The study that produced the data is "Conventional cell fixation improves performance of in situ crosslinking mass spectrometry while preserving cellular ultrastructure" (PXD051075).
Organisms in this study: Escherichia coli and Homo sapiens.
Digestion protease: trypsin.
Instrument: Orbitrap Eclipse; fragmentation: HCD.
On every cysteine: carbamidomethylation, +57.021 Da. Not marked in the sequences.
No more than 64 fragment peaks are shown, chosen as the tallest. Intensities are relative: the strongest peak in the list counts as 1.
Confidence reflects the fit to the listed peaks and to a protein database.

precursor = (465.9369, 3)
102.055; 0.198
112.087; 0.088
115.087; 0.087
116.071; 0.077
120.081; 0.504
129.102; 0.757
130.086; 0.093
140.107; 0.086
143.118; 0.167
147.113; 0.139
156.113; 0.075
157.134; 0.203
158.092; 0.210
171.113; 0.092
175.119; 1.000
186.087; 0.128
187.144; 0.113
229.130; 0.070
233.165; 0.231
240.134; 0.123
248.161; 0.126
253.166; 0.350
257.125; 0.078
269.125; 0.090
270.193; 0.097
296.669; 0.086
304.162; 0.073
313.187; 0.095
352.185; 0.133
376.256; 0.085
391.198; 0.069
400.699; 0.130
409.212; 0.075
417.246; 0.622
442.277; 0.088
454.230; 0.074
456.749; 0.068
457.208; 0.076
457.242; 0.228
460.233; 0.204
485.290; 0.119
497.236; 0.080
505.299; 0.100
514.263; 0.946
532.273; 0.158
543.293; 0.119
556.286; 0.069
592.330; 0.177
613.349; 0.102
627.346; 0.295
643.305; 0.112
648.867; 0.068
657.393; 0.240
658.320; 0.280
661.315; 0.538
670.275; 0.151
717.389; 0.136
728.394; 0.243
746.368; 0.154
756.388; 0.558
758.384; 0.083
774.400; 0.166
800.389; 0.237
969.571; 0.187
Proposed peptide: VAGGAAPSKPASAK[+56.0262]K
Probability: 35%
Precursor neutral mass: 1394.789 Da
Labelled peaks: 129.102 y1-H2O | 130.086 y1-NH3 | 143.118 a2 | 147.113 y1 | 171.113 b2 | 485.290 y9²⁺ | 613.349 y13²⁺ | 648.867 y14²⁺ | 657.393 y6 | 969.571 y9